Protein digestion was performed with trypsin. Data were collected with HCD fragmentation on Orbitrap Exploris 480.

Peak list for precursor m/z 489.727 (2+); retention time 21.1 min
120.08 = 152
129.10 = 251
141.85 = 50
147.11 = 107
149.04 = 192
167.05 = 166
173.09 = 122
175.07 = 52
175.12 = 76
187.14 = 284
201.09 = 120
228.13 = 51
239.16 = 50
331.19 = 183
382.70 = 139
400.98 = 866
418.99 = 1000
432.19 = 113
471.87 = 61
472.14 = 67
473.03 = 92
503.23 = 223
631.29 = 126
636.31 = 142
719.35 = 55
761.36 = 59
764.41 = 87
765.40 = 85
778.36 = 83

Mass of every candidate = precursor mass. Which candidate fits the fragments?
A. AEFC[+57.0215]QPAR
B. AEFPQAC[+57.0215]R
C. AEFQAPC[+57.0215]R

C - AEFQAPC[+57.0215]R.

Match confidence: near certain, 99%
Annotation:
y(1)	175.12
y(3)	432.19
y(4)	503.23
y(5)	631.29
y(6)	778.36
b(2)	201.09
a(2)	173.09
imm F	120.08